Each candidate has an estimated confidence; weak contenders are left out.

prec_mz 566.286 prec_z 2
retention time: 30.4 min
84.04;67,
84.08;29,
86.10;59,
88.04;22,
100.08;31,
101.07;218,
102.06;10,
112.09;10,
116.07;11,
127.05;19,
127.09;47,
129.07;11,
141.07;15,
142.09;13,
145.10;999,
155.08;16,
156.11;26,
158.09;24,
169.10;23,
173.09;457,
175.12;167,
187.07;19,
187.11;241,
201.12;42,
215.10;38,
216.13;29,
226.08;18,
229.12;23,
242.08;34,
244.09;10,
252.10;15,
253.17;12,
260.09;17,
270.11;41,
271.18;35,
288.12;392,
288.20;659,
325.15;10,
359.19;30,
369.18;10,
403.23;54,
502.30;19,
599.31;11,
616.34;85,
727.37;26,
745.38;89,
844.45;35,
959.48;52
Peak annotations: 175.12 is y1+ +R, 288.20 is y2+ +I, 403.23 is y3+ +D, 502.30 is y4+ +V, 616.34 is y5+ +N, 745.38 is y6+ +E, 844.45 is y7+ +V, 959.48 is y8+ +D, 173.09 is b2+ +TA, 288.12 is b3+ +D, 158.09 is y1-NH3+, 271.18 is y2-NH3+, 599.31 is y5-NH3+, 727.37 is y6-H2O+, 155.08 is b2-H2O+, 270.11 is b3-H2O+, 369.18 is b4-H2O+, 145.10 is a2+, 187.07 is internal AD, 187.11 is internal DV-CO, 201.12 is internal VE-CO, 215.10 is internal DV, 226.08 is internal EN-H2O, 229.12 is internal VE, 244.09 is internal EN, 84.04 is imm E-H2O, 86.10 is imm L/I, 88.04 is imm D, 102.06 is imm E, 112.09 is imm R-NH3
Proposed sequence: TADVENVDIR (confident)
Explained intensity: 86%
Bond coverage: 8 of 9
Protein match: Translation initiation factor IF-2 (infB, A0A0B6AWK9)
Protein positions: 492-501
Precursor neutral mass: 1130.557 Da

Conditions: Source species: Priestia megaterium NBRC 15308 = ATCC 14581. Conditions of this sample: strain: NBRC 15308 (ATCC 14581). Proteins were subjected to digestion with trypsin. Spectrometer: Q Exactive.